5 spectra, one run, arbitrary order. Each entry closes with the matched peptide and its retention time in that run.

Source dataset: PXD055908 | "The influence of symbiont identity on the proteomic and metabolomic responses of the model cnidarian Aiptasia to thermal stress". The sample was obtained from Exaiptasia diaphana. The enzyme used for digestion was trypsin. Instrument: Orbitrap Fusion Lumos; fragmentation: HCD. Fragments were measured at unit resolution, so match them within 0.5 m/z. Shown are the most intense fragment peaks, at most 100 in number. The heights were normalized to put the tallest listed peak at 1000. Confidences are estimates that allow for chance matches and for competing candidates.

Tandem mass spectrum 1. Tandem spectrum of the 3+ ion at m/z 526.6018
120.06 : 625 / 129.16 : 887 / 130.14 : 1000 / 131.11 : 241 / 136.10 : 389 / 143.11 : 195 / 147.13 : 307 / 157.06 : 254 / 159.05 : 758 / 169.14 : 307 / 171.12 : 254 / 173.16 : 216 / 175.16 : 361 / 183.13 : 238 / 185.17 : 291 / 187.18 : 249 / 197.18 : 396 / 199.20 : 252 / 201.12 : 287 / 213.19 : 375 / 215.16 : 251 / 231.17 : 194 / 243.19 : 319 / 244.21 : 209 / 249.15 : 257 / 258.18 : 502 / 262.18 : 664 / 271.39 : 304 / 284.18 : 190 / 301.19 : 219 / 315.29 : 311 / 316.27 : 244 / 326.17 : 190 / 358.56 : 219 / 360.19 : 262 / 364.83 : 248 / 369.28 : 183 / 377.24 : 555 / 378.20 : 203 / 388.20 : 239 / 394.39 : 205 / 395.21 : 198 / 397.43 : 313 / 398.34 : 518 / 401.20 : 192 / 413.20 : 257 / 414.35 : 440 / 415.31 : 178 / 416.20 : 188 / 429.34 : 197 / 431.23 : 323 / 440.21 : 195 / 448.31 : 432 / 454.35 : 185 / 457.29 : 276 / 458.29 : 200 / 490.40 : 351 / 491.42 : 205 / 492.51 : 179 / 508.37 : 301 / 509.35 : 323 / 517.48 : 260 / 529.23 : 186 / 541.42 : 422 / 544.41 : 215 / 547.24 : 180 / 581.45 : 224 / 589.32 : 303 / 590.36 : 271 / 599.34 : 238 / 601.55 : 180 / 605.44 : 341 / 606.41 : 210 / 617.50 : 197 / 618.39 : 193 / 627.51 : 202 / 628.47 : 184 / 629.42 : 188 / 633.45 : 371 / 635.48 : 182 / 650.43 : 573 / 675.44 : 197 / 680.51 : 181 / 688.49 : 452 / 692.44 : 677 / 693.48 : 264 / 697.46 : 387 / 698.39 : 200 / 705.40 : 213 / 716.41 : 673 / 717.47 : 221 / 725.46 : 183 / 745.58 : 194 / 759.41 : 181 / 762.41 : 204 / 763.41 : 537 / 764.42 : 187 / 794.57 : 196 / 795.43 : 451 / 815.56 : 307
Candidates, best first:
* SPFRVEVASDLDSR: confident
Assigned peaks:
| m/z | ion |
|---|---|
| 120.06 | F immonium |
| 175.16 | y1 |
| 185.17 | b2 |
| 262.18 | y2 |
| 360.19 | y3-NH3 |
| 377.24 | y3 |
| 378.20 | y3 iso1 |
| 490.40 | y4 |
| 601.55 | b11++ |
| 605.44 | y5 |
| 692.44 | y6 |
| 693.48 | y6 iso1 |
| 697.46 | y12++ |
| 716.41 | b6 |
| 717.47 | b6 iso1 |
| 763.41 | y7 |
| 764.42 | y7 iso1 |
| 815.56 | b7 |
RT: 39.0 min

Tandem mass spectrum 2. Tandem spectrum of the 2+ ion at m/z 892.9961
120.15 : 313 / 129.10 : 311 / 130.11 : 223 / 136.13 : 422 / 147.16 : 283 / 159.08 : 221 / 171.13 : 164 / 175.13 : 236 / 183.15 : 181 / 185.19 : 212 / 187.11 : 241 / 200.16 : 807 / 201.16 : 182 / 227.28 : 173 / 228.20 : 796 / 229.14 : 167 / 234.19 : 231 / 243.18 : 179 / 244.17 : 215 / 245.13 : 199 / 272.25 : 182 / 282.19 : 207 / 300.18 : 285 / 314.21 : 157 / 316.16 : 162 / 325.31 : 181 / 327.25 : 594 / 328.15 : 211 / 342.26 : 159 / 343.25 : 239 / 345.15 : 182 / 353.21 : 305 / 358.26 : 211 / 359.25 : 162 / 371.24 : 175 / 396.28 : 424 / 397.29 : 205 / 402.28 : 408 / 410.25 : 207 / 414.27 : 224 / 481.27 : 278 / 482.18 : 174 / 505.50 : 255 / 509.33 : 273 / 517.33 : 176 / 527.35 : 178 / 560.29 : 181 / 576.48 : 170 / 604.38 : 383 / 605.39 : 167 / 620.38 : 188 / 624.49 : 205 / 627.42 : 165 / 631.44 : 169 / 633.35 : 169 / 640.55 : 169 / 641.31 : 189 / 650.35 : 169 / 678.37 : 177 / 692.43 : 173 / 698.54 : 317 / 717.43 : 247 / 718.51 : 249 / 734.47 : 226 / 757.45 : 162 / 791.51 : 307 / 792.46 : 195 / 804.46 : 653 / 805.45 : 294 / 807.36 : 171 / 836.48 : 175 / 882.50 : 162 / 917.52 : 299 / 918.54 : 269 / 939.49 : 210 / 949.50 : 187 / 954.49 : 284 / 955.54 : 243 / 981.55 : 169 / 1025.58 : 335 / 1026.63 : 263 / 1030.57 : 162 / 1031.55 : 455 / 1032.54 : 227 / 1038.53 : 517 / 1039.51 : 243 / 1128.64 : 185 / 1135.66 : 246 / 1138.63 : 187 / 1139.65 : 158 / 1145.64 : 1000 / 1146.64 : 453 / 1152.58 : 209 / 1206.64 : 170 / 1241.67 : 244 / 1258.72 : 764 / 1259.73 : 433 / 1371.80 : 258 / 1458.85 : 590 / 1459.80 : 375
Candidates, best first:
* NLVSILNNLSLSDLNR: confident
Assigned peaks:
| m/z | ion |
|---|---|
| 175.13 | y1 |
| 200.16 | a2 |
| 228.20 | b2 |
| 327.25 | b3 |
| 396.28 | b4-H2O |
| 402.28 | y3 |
| 414.27 | b4 |
| 509.33 | b5-H2O |
| 517.33 | y4 |
| 527.35 | b5 |
| 604.38 | y5 |
| 605.39 | y5 iso1 |
| 640.55 | b6 |
| 717.43 | y6 |
| 804.46 | y7 |
| 805.45 | y7 iso1 |
| 917.52 | y8 |
| 981.55 | b9 |
| 1031.55 | y9 |
| 1032.54 | y9 iso1 |
| 1128.64 | y10-NH3 |
| 1145.64 | y10 |
| 1146.64 | y10 iso1 |
| 1241.67 | y11-NH3 |
| 1258.72 | y11 |
| 1259.73 | y11 iso1 |
| 1371.80 | y12 |
| 1458.85 | y13 |
| 1459.80 | y13 iso1 |
RT: 74.8 min

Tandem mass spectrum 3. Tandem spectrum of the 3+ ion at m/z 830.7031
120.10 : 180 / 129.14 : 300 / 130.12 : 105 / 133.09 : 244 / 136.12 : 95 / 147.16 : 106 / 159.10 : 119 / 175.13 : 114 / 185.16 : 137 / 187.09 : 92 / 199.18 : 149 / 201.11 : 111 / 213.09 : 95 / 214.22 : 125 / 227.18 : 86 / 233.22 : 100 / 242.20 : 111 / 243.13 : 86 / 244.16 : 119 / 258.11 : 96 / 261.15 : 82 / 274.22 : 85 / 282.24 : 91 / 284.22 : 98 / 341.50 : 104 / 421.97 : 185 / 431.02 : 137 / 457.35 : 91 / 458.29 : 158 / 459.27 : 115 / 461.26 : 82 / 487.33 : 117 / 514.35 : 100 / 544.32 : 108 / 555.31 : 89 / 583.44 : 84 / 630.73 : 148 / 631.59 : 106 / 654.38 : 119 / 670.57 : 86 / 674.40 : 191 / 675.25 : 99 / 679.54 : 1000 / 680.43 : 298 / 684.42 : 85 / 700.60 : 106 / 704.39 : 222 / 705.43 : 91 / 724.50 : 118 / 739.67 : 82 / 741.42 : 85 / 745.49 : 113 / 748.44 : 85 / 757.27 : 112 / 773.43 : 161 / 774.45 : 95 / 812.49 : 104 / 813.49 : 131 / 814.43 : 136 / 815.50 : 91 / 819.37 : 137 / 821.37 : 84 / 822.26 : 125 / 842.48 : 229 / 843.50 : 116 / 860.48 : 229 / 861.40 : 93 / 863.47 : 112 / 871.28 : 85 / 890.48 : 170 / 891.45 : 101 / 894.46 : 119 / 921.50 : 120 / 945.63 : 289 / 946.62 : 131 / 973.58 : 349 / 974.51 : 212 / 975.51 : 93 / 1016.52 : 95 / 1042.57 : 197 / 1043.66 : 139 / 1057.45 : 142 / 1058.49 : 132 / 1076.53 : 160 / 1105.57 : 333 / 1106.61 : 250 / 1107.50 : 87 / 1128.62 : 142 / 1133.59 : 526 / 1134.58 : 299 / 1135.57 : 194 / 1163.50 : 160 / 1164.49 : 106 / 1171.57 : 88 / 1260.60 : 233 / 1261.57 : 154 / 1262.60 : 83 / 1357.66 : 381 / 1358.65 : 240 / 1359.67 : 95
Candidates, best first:
* RGGSVGC[+57.0215]VSLC[+57.0215]PPSWADC[+57.0215]GPNEK: confident
Assigned peaks:
| m/z | ion |
|---|---|
| 129.14 | a1 or y1-H2O |
| 136.12 | b3++ |
| 147.16 | y1 |
| 159.10 | W immonium |
| 214.22 | b2 |
| 431.02 | b9++ |
| 457.35 | b5 |
| 487.33 | y4 |
| 514.35 | b6 |
| 544.32 | y5 |
| 674.40 | b7 |
| 675.25 | b7 iso1 |
| 679.54 | y12++ |
| 704.39 | y6 |
| 705.43 | y6 iso1 |
| 745.49 | a8 |
| 773.43 | b8 |
| 774.45 | b8 iso1 |
| 819.37 | y7 |
| 842.48 | b9-H2O |
| 843.50 | b9-H2O iso1 |
| 860.48 | b9 |
| 861.40 | b9 iso1 |
| 890.48 | y8 |
| 891.45 | y8 iso1 |
| 973.58 | b10 |
| 974.51 | b10 iso1 |
| 1076.53 | y9 |
| 1133.59 | b11 |
| 1134.58 | b11 iso1 |
| 1163.50 | y10 |
| 1164.49 | y10 iso1 |
| 1260.60 | y11 |
| 1261.57 | y11 iso1 |
| 1357.66 | y12 |
| 1358.65 | y12 iso1 |
RT: 46.6 min

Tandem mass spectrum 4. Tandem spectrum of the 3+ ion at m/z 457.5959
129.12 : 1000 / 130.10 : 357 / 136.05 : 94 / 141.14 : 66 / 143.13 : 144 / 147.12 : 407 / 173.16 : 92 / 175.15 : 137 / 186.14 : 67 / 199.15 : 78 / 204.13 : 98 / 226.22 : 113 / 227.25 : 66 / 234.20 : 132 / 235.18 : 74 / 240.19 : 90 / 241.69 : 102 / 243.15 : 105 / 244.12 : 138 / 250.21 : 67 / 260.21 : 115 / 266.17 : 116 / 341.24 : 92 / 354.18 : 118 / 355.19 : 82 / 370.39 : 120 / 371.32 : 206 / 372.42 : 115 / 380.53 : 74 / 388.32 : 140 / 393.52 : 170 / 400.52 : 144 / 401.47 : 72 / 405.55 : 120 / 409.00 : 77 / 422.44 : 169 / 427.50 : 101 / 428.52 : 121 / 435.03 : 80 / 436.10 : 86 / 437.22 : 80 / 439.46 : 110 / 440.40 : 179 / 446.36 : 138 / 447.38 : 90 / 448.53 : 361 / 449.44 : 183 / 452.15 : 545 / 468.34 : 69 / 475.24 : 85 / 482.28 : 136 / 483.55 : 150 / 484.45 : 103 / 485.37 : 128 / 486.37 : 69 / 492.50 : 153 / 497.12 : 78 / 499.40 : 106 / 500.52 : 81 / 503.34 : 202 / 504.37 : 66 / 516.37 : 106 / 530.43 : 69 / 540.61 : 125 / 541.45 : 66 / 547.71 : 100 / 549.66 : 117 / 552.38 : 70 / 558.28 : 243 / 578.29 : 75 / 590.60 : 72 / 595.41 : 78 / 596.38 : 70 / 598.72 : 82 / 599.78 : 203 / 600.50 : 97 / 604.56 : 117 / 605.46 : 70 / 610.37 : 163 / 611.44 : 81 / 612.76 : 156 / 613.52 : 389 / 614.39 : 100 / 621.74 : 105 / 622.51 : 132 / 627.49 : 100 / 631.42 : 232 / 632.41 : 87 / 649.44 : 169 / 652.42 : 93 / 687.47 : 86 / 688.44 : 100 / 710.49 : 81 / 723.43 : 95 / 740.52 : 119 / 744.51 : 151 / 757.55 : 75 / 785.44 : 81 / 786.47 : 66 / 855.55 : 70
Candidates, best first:
* KQNQQLKDQLK: confident
Assigned peaks:
| m/z | ion |
|---|---|
| 129.12 | y1-H2O or b2++ |
| 147.12 | y1 |
| 186.14 | b3++ |
| 240.19 | b2-NH3 |
| 250.21 | b4++ |
| 260.21 | y2 |
| 354.18 | b3-NH3 |
| 388.32 | y3 |
| 435.03 | b7++ |
| 482.28 | b4-NH3 |
| 485.37 | y4-H2O |
| 499.40 | b4 |
| 503.34 | y4 |
| 504.37 | y4 iso1 |
| 631.42 | y5 |
| 632.41 | y5 iso1 |
| 740.52 | b6 |
| 744.51 | y6 |
| 855.55 | y7-NH3 |
RT: 11.5 min

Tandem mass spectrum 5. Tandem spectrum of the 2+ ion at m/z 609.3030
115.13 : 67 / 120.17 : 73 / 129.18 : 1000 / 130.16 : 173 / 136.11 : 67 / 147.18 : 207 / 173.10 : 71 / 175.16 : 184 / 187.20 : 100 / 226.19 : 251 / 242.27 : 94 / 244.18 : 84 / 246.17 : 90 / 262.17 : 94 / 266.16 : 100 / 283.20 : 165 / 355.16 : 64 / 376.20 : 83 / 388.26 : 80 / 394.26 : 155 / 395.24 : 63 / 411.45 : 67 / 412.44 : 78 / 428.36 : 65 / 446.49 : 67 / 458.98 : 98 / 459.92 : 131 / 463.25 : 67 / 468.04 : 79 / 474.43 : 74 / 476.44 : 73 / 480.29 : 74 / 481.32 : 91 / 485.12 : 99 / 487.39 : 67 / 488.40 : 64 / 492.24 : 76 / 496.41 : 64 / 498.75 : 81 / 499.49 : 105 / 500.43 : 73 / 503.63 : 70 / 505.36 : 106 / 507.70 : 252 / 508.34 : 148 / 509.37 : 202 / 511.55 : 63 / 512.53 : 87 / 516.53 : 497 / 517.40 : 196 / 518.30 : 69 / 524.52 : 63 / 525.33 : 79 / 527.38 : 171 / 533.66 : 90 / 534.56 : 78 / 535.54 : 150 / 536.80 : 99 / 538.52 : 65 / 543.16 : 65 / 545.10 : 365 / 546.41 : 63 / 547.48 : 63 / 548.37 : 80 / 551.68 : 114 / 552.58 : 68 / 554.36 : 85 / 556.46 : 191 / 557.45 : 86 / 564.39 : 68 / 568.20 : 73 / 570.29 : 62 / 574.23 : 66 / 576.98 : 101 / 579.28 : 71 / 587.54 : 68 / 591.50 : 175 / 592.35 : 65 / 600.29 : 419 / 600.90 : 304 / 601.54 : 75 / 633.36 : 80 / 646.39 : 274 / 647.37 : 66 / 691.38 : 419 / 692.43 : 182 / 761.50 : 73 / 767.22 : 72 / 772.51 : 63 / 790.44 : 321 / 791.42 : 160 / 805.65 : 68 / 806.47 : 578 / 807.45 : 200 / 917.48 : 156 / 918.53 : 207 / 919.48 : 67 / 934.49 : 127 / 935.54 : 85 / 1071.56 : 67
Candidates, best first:
* EGLKVGEENDK: confident
Assigned peaks:
| m/z | ion |
|---|---|
| 129.18 | y1-H2O |
| 147.18 | y1 |
| 187.20 | b2 |
| 244.18 | y2-H2O |
| 262.17 | y2 |
| 376.20 | y3 |
| 428.36 | b4 |
| 459.92 | y8++ |
| 505.36 | y4 |
| 509.37 | b5-H2O |
| 516.53 | y9++ |
| 527.38 | b5 |
| 545.10 | y10++ |
| 556.46 | a6 |
| 600.29 | precursor-H2O++ |
| 691.38 | y6 |
| 692.43 | y6 iso1 |
| 790.44 | y7 |
| 791.42 | y7 iso1 |
| 918.53 | y8 |
| 919.48 | y8 iso1 |
RT: 13.4 min